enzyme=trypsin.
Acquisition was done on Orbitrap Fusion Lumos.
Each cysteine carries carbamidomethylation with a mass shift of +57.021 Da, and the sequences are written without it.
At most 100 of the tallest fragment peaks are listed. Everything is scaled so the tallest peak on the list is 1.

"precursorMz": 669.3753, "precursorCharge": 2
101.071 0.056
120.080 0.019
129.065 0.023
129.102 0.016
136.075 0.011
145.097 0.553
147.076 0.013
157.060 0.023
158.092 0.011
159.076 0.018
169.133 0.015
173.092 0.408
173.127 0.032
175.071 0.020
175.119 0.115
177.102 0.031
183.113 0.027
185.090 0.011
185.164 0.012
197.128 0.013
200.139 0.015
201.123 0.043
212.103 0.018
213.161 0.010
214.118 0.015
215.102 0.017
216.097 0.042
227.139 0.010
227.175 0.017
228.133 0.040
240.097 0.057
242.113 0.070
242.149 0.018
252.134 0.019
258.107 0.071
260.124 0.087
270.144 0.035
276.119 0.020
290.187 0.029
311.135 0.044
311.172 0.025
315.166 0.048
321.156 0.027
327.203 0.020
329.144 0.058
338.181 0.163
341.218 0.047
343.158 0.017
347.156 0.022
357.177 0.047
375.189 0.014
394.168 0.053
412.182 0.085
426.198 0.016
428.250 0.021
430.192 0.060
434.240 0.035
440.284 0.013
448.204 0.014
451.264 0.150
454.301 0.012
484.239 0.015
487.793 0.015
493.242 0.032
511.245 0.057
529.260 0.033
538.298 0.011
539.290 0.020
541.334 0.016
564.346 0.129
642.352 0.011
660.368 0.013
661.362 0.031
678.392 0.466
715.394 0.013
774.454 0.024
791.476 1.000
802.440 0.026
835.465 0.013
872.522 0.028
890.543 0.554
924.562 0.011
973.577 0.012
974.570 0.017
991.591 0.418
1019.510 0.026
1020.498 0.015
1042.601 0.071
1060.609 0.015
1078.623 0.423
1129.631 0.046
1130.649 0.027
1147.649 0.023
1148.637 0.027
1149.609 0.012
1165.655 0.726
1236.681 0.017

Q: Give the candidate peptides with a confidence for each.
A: TASSTVLNILYR, 99%

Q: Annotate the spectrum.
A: 175.119 y1; 338.181 y2; 451.264 y3; 564.346 y4; 678.392 y5; 791.476 y6; 890.543 y7; 991.591 y8; 1078.623 y9; 1165.655 y10; 1236.681 y11; 173.092 b2; 260.124 b3; 347.156 b4; 448.204 b5; 158.092 y1-NH3; 321.156 y2-NH3; 434.240 y3-NH3; 661.362 y5-NH3; 774.454 y6-NH3; 973.577 y8-H2O; 974.570 y8-NH3; 1060.609 y9-H2O; 1147.649 y10-H2O; 1148.637 y10-NH3; 242.113 b3-H2O; 329.144 b4-H2O; 430.192 b5-H2O; 529.260 b6-H2O; 145.097 a2; 147.076 internal SS-CO; 157.060 internal SS-H2O; 159.076 internal AS; 173.127 internal TV-CO; 175.071 internal SS; 183.113 internal TV-H2O; 185.164 internal VL-CO; 200.139 internal LN-CO; 201.123 internal TV; 213.161 internal VL; 227.175 internal IL; 228.133 internal LN; 258.107 internal SST-H2O; 276.119 internal SST; 327.203 internal VLN; 341.218 internal LNI; 375.189 internal SSTV; 428.250 internal TVLN; 440.284 internal VLNI; 454.301 internal LNIL; 136.075 imm. Y